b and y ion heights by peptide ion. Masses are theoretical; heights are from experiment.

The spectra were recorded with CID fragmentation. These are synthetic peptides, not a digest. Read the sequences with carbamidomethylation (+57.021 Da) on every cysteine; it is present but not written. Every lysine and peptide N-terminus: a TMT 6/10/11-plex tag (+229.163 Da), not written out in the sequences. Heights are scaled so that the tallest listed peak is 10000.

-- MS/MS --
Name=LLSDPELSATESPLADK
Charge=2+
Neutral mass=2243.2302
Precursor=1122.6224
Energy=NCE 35
343.254(400) = b(1)
376.276(1500) = y(1)
456.338(700) = b(2)
491.303(300) = y(2)
543.370(600) = b(3)
562.340(300) = y(3)
658.397(10000) = b(4)
675.424(100) = y(4)
772.477(1500) = y(5)
859.509(1801) = y(6)
884.493(800) = b(6)
988.551(600) = y(7)
997.577(900) = b(7)
1084.609(500) = b(8)
1089.599(800) = y(8)
1155.646(300) = b(9)
1160.636(700) = y(9)
1247.668(1200) = y(10)
1256.694(300) = b(10)
1360.752(800) = y(11)
1385.736(1000) = b(11)
1472.768(800) = b(12)
1489.795(100) = y(12)
1569.821(400) = b(13)
1586.848(9102) = y(13)
1682.905(200) = b(14)
1701.874(400) = y(14)
1753.942(200) = b(15)
1788.906(500) = y(15)
1868.969(1400) = b(16)
1901.990(400) = y(16)

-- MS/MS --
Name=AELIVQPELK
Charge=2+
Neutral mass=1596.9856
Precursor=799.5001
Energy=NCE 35
301.207(600) = b(1)
376.276(1200) = y(1)
430.250(2600) = b(2)
489.360(1899) = y(2)
543.334(3999) = b(3)
618.402(400) = y(3)
656.418(5498) = b(4)
715.455(10000) = y(4)
755.486(4900) = b(5)
843.514(2100) = y(5)
883.545(6602) = b(6)
942.582(4299) = y(6)
1055.666(1899) = y(7)
1109.640(1000) = b(8)
1168.750(1200) = y(8)
1222.724(600) = b(9)
1297.793(700) = y(9)

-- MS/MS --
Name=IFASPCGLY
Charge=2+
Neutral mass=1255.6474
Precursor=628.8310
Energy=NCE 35
343.254(3001) = b(1)
490.323(2001) = b(2)
561.360(7002) = b(3)
609.270(6001) = y(5)
648.392(7002) = b(4)
696.302(2001) = y(6)
905.475(2001) = b(6)
914.408(1000) = y(8)
962.497(10000) = b(7)
1075.581(2001) = b(8)

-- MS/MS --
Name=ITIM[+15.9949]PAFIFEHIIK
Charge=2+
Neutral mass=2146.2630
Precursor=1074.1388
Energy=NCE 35
343.254(1428) = b(1)
376.276(4285) = y(1)
444.302(1428) = b(2)
489.360(4285) = y(2)
557.386(2856) = b(3)
602.444(2856) = y(3)
704.421(2856) = b(4)
739.503(4285) = y(4)
773.420(2856) = b(11)++
868.545(1428) = y(5)
886.505(2856) = b(13)++
1015.614(5713) = y(6)
1019.580(4285) = b(7)
1128.698(2856) = y(7)
1408.775(2856) = b(10)
1443.856(10000) = y(10)
1545.834(1428) = b(11)
1590.891(1428) = y(11)
1658.918(1428) = b(12)

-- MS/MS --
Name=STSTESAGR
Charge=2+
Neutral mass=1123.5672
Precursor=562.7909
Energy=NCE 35
175.119(1200) = y(1)
232.140(400) = y(2)
303.178(500) = y(3)
317.202(1300) = b(1)
354.170(200) = y(7)++
390.210(9199) = y(4)
404.693(200) = y(8)++
418.250(1000) = b(2)
505.282(1899) = b(3)
519.252(1100) = y(5)
606.330(1500) = b(4)
620.300(900) = y(6)
707.332(3501) = y(7)
735.372(10000) = b(5)
808.380(3201) = y(8)
822.404(3201) = b(6)
893.441(3401) = b(7)
950.463(3701) = b(8)

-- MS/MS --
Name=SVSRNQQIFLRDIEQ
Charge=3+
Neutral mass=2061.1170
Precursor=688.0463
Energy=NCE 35
317.202(238) = b(1)
330.669(476) = y(5)++
387.227(357) = b(5)++
416.271(357) = b(2)
451.256(357) = b(6)++
503.303(595) = b(3)
504.230(119) = y(4)
515.286(1548) = b(7)++
571.828(1310) = b(8)++
645.362(10000) = b(9)++
659.404(238) = b(4)
660.331(476) = y(5)
702.367(1190) = y(11)++
773.447(714) = b(5)
779.954(119) = b(11)++
780.418(357) = y(12)++
823.934(357) = y(13)++
837.468(714) = b(12)++
873.468(357) = y(14)++
894.010(238) = b(13)++
901.505(119) = b(6)
920.484(1548) = y(7)
958.531(1190) = b(14)++
1033.568(714) = y(8)
1161.626(238) = y(9)
1289.716(119) = b(9)
1403.728(238) = y(11)

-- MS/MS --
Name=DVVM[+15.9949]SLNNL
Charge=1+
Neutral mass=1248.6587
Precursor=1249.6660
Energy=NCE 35
444.266(2500) = b(2)
543.334(6001) = b(3)
560.304(200) = y(5)
690.369(3501) = b(4)
707.339(400) = y(6)
777.401(3000) = b(5)
806.408(200) = y(7)
890.485(5400) = b(6)
905.476(400) = y(8)
1004.528(6299) = b(7)
1118.571(10000) = b(8)

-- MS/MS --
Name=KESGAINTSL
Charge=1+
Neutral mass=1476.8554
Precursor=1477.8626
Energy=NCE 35
587.428(3601) = b(1)
716.471(4500) = b(2)
803.503(1500) = b(3)
860.524(3000) = b(4)
931.561(10000) = b(5)
1044.645(8999) = b(6)
1158.688(8799) = b(7)
1259.736(3899) = b(8)
1346.768(3899) = b(9)

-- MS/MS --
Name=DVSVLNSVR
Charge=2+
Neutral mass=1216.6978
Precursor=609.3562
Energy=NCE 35
175.119(1771) = y(1)
238.135(104) = y(4)++
274.187(729) = y(2)
344.211(1250) = y(6)++
345.197(9688) = b(1)
361.219(833) = y(3)
387.727(104) = y(7)++
437.261(104) = y(8)++
444.266(3645) = b(2)
475.262(1354) = y(4)
531.298(4583) = b(3)
588.346(6460) = y(5)
630.366(9375) = b(4)
687.415(2291) = y(6)
743.450(8228) = b(5)
774.447(7188) = y(7)
857.493(5000) = b(6)
873.515(10000) = y(8)
944.525(4688) = b(7)
1043.593(3750) = b(8)

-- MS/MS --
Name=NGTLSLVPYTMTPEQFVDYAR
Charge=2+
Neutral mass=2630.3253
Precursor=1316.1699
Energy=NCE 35
409.219(300) = y(3)
502.282(800) = b(3)
615.366(800) = b(4)
702.398(2500) = b(5)
770.383(300) = y(6)
815.482(3899) = b(6)
898.442(600) = y(7)
914.551(6699) = b(7)
1124.537(1600) = y(9)
1174.667(400) = b(9)
1225.585(800) = y(10)
1275.715(500) = b(10)
1356.625(400) = y(11)
1406.755(100) = b(11)
1457.673(700) = y(12)
1507.803(400) = b(12)
1620.736(200) = y(13)
1717.789(10000) = y(14)
1733.898(300) = b(14)
1816.857(1100) = y(15)
1929.942(300) = y(16)

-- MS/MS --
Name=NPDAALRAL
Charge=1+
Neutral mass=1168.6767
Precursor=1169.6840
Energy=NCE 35
344.213(300) = b(1)
472.324(100) = y(4)
543.361(300) = y(5)
556.293(1500) = b(3)
614.398(10000) = y(6)
627.330(700) = b(4)
698.367(1200) = b(5)
729.425(100) = y(7)
811.451(1200) = b(6)
826.478(1100) = y(8)
967.552(2800) = b(7)
1038.589(1300) = b(8)

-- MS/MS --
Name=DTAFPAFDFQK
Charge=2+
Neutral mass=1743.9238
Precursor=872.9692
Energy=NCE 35
345.197(1200) = b(1)
376.276(900) = y(1)
446.245(1000) = b(2)
504.334(500) = y(2)
517.282(3401) = b(3)
541.298(100) = y(7)++
614.832(100) = y(8)++
650.350(200) = y(9)++
651.403(5498) = y(3)
664.350(6401) = b(4)
761.403(200) = b(5)
766.430(1100) = y(4)
832.440(700) = b(6)
913.498(800) = y(5)
979.509(600) = b(7)
984.535(500) = y(6)
1081.588(10000) = y(7)
1094.536(3799) = b(8)
1228.656(1801) = y(8)
1241.604(300) = b(9)
1299.693(700) = y(9)
1369.663(400) = b(10)
1400.741(1100) = y(10)

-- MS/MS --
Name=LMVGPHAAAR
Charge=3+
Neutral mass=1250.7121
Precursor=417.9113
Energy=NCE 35
175.119(3176) = y(1)
246.156(353) = y(2)
263.148(1765) = y(5)++
311.675(3647) = y(6)++
317.193(3293) = y(3)
340.185(2588) = y(7)++
343.254(588) = b(1)
388.230(10000) = y(4)
389.720(2354) = y(8)++
432.752(5527) = b(6)++
455.240(706) = y(9)++
468.270(2235) = b(7)++
474.295(2825) = b(2)
503.789(1294) = b(8)++
525.289(3530) = y(5)
539.307(1412) = b(9)++
573.363(2235) = b(3)
622.342(706) = y(6)
630.385(6587) = b(4)
679.363(823) = y(7)
727.437(588) = b(5)

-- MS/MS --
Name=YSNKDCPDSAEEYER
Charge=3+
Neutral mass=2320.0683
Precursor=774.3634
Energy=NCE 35
393.234(400) = b(1)
467.225(1100) = y(3)
476.287(200) = b(4)++
480.266(200) = b(2)
533.800(10000) = b(5)++
594.308(200) = b(3)
596.267(1000) = y(4)
613.816(2000) = b(6)++
662.342(100) = b(7)++
719.855(4600) = b(8)++
725.310(200) = y(5)
796.347(300) = y(6)
798.890(500) = b(10)++
863.411(3101) = b(11)++
883.379(4900) = y(7)
921.412(400) = y(13)++
927.933(1801) = b(12)++
964.928(900) = y(14)++
998.406(300) = y(8)
1009.464(500) = b(13)++
1066.593(700) = b(5)
1073.986(2000) = b(14)++
1095.459(1200) = y(9)
1226.624(100) = b(6)
1255.490(2600) = y(10)
1370.516(200) = y(11)